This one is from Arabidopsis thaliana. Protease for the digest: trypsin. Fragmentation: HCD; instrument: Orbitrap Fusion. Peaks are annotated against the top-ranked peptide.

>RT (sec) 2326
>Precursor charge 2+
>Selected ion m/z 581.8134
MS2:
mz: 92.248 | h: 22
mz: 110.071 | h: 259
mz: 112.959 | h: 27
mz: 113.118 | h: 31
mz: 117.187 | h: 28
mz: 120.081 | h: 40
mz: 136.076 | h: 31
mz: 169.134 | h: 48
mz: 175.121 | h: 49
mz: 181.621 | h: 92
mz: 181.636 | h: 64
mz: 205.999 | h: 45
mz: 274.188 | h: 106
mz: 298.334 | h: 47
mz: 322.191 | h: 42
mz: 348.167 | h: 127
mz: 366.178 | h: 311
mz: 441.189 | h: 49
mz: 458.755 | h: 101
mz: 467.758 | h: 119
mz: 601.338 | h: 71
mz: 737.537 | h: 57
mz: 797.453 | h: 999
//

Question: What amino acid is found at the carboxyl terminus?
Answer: It is arginine (R).

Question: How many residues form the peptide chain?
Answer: 10 amino acid residues.

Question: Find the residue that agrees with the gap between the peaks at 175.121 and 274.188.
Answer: The residue mass of valine (V) is 99.068, which matches the gap of 99.067.

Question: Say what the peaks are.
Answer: 175.121 -> y1, 274.188 -> y2, 601.338 -> y5, 797.453 -> y7, 467.758 -> y8^2, 366.178 -> b3, 458.755 -> y8-H2O^2, 348.167 -> b3-H2O, 110.071 -> Imm-H

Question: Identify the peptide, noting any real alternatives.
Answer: DIHPVTPEVR, probability 99%

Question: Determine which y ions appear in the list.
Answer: y1, y2, y5, y7 and y8.

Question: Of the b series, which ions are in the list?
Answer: b3.